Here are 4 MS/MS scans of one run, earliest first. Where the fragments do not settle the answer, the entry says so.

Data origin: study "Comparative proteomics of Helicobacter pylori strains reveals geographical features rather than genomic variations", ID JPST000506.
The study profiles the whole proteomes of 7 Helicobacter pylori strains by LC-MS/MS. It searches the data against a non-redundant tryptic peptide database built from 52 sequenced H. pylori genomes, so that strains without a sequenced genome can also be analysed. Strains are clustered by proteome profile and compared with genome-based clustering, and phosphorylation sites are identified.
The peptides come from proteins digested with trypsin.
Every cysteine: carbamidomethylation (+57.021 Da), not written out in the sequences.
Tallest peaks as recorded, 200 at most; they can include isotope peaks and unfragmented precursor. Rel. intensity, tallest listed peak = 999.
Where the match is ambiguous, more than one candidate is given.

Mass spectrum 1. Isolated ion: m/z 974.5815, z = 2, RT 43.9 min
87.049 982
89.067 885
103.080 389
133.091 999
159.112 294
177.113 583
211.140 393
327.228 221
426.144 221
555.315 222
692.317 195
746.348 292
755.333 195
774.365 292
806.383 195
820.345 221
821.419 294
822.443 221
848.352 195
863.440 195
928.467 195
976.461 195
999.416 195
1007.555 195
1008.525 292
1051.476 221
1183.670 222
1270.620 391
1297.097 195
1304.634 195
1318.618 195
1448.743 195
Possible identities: none found
Measured neutral mass: 1947.148 Da

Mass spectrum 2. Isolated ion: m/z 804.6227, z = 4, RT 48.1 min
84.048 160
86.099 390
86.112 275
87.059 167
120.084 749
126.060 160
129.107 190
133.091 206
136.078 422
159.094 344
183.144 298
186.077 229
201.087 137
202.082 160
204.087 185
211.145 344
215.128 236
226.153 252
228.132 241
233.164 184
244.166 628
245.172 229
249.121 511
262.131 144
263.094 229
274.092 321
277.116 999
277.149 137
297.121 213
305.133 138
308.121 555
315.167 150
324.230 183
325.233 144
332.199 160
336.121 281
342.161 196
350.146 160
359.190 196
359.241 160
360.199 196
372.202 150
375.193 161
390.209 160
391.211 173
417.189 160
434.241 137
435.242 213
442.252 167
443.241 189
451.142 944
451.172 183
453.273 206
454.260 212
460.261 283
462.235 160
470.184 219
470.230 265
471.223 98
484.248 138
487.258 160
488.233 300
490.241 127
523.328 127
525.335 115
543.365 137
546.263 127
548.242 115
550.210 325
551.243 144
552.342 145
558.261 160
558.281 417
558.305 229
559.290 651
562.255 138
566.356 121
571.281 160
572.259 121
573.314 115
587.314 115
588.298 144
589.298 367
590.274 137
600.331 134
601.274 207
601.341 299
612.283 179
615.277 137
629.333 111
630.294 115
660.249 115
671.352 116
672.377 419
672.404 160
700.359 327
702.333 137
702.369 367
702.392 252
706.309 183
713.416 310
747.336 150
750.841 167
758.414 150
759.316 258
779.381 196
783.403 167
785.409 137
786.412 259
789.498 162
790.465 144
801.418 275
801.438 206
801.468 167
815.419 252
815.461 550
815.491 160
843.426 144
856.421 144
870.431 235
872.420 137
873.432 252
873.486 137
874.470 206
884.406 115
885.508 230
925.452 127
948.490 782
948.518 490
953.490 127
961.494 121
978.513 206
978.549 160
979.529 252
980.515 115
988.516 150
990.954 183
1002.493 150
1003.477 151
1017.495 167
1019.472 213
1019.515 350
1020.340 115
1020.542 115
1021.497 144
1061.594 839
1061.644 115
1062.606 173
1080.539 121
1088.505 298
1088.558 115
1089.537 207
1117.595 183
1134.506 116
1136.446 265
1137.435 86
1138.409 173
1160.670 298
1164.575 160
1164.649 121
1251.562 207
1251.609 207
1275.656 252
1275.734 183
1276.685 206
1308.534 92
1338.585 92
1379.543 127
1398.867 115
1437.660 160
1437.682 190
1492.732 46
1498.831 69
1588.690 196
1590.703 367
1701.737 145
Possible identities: unassigned
Measured neutral mass: 3214.462 Da

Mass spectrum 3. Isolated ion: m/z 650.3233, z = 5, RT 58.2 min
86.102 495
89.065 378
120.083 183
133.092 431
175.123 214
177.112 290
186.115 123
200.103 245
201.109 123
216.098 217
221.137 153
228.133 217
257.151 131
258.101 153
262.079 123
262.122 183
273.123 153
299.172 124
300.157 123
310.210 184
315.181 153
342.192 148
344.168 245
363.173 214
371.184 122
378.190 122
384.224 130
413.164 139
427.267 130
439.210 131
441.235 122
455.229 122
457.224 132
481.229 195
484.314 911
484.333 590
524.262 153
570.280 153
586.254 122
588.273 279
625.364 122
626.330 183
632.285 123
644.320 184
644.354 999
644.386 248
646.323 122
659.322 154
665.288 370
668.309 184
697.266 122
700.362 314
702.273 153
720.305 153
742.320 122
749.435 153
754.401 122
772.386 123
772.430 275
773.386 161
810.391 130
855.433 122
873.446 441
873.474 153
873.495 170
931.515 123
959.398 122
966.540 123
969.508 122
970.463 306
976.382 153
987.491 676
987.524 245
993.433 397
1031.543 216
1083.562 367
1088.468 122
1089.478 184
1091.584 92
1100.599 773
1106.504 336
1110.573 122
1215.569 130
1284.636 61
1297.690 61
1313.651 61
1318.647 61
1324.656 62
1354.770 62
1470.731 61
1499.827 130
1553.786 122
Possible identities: no reliable match
Measured neutral mass: 3246.580 Da

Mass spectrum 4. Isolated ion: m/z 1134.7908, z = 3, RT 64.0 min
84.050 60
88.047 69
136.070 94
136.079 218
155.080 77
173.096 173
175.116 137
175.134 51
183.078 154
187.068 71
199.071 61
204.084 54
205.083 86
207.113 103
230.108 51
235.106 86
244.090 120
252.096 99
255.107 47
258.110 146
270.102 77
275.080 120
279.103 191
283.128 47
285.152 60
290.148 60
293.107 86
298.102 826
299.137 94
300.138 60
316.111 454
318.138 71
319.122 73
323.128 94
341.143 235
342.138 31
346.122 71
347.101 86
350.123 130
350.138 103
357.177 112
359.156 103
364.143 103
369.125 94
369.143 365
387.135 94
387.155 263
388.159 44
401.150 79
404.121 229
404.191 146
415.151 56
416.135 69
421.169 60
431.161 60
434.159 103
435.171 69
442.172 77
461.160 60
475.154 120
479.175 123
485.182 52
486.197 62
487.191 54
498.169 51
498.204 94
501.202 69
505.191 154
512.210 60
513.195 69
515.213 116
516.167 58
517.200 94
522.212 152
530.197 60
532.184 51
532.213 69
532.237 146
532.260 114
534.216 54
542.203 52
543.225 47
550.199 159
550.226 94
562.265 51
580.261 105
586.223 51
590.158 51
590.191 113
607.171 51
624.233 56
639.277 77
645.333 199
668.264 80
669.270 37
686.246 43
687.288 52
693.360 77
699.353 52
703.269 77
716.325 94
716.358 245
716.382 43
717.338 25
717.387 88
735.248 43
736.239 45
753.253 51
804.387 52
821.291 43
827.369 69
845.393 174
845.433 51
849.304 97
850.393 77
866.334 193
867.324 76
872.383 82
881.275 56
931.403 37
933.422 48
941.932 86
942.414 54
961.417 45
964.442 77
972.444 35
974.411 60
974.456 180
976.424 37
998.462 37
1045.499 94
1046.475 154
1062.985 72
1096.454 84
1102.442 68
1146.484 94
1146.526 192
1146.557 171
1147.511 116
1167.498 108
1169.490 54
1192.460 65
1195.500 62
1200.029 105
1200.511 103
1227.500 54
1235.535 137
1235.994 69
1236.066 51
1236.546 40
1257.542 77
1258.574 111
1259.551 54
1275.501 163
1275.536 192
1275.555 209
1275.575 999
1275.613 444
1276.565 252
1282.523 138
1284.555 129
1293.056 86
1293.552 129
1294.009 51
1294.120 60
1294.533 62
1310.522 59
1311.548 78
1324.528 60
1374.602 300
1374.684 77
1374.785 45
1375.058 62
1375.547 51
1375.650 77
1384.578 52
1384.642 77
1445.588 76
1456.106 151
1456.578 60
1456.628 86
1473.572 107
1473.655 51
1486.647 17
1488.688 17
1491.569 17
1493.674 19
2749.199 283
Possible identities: no peptide assigned
Measured neutral mass: 3401.351 Da